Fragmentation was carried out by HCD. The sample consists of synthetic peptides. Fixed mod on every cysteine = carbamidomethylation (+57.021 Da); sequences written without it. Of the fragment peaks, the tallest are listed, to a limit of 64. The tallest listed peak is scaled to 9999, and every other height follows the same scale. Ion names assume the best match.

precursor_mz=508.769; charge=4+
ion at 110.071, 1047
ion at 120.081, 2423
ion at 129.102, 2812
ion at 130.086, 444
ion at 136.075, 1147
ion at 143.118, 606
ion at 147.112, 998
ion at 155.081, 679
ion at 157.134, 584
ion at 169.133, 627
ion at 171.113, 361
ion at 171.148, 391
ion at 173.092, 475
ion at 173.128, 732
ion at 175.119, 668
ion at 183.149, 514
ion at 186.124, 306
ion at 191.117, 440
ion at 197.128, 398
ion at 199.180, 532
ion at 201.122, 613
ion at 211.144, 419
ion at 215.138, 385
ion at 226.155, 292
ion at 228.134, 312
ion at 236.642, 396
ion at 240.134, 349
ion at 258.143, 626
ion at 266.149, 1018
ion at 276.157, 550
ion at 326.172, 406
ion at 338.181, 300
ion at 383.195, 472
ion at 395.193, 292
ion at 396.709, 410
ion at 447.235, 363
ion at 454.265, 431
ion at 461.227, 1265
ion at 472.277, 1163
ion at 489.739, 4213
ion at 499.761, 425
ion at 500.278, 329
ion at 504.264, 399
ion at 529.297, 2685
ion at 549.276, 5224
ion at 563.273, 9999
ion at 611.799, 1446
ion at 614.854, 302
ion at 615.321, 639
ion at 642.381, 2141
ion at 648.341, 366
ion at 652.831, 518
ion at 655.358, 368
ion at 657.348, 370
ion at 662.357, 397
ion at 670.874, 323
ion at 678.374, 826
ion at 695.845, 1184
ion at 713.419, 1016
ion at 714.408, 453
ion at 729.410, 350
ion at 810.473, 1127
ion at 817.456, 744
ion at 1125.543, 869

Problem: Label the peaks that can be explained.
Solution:
y1: 147.112
y2: 276.157
y4: 472.277
y4++: 236.642
y5: 529.297
y6: 642.381
y7: 713.419
y8: 810.473
y9++: 454.265
b5: 655.358
b6++: 396.709
b7++: 461.227
b8++: 489.739
b9: 1125.543
b9++: 563.273
b10++: 611.799
b12++: 695.845
y1-H2O: 129.102
y1-NH3: 130.086
y2-H2O: 258.143
b3-H2O++: 191.117
parent-H2O++++: 504.264
internal-LG-CO: 143.118
internal-GP: 155.081
internal-PV-CO: 169.133
internal-LG: 171.113
internal-PV: 197.128
internal-PPA: 266.149
internal-PVE: 326.172
imm(H): 110.071
imm(F): 120.081

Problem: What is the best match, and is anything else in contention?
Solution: RELQQHEGFPPALGPVEK
Estimated confidence: 99%

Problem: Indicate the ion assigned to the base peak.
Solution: m/z 563.273 is assigned as b9++, that is, the first 9 residues (RELQQHEGF), charge 2+.

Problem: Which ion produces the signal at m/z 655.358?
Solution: The ion at m/z 655.358 is b5, corresponding to the first 5 residues (RELQQ), charge 1+.

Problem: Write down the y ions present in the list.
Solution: y1, y2, y4, y5, y6, y7, y8 and y9.

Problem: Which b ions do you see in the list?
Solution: b5, b6, b7, b8, b9, b10 and b12.